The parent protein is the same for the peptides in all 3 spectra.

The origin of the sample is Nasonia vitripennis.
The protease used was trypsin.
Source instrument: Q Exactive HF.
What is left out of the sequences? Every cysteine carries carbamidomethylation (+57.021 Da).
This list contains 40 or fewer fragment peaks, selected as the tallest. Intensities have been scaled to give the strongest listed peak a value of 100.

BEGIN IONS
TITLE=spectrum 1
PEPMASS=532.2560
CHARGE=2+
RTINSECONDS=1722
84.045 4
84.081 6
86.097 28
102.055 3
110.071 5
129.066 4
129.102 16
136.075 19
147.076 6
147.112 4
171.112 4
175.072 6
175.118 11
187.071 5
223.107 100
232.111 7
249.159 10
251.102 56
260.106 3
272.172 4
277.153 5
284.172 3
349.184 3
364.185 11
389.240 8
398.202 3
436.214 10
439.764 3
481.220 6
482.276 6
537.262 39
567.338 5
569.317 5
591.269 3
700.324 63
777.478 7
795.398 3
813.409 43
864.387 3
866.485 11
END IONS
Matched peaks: y_1 +R = 175.118, y_3 +SS = 349.184, y_4 +S = 436.214, y_5 +T = 537.262, y_6 +Y = 700.324, y_7 +L = 813.409, b_2 +SY = 251.102, b_3 +L = 364.185, y_7-H2O = 795.398, y_7-H2O 2+ = 398.202, a_2 = 223.107, int SS-CO = 147.076, int SS = 175.072, int YL-CO = 249.159, int YL = 277.153, immonium L/I = 86.097, immonium Y = 136.075
First choice: SYLYTSSSR (near certain)

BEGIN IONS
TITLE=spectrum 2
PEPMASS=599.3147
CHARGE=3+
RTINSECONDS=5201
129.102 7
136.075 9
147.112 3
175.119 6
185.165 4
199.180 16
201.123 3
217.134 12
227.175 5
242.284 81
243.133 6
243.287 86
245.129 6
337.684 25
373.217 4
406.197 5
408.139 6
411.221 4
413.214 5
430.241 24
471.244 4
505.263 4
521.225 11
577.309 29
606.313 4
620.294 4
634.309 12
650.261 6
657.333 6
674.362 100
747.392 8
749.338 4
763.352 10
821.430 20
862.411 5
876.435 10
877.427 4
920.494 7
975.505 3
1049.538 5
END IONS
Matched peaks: y_1 +R = 175.119, y_3 +PT = 373.217, y_4 +G = 430.241, y_5 +F = 577.309, y_6 +P = 674.362, y_6 2+ = 337.684, y_7 +F = 821.430, y_7 2+ = 411.221, y_8 +V = 920.494, y_9 +E = 1049.538, b_2 +II = 227.175, b_4 +ED = 471.244, b_5 +Y = 634.309, b_6 +L = 747.392, b_7 +E = 876.435, b_8 +V = 975.505, y_4-NH3 = 413.214, y_6-NH3 = 657.333, a_2 = 199.180, a_5 = 606.313, int FP-CO = 217.134, int IE = 243.133, int FP = 245.129, int YLE = 406.197, int EDY = 408.139, int YLEV = 505.263, int IEDY = 521.225, immonium Y = 136.075
First choice: IIEDYLEVFPFGPTR (near certain)

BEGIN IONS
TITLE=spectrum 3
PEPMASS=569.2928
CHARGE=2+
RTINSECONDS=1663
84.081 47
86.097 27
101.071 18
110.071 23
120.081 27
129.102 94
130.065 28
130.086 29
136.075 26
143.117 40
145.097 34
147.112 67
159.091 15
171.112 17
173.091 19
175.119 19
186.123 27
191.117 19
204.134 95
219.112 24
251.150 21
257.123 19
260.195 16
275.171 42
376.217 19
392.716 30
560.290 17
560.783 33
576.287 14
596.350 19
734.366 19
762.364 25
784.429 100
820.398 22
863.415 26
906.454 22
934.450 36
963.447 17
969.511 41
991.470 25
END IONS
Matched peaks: y_1 +K = 147.112, y_2 +G = 204.134, y_3 +A = 275.171, y_4 +T = 376.217, b_5 = 576.287, b_6 +W = 762.364, b_7 +T = 863.415, b_8 +A = 934.450, b_9 +G = 991.470, y_1-H2O = 129.102, y_1-NH3 = 130.086, y_2-H2O = 186.123, a_6 = 734.366, a_8 = 906.454, parent-H2O 2+ = 560.290, parent-NH3 2+ = 560.783, immonium K-NH3 = 84.081, immonium F = 120.081, immonium W = 159.091
First choice: RFNTGWTAGK (near certain)

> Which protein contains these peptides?
Uncharacterized protein (100115743, A0A7M7LIW5).

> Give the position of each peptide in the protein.
IIEDYLEVFPFGPTR (94-108), SYLYTSSSR (218-226), RFNTGWTAGK (383-392).

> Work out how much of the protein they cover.
8%, that is 34 of 413 residues.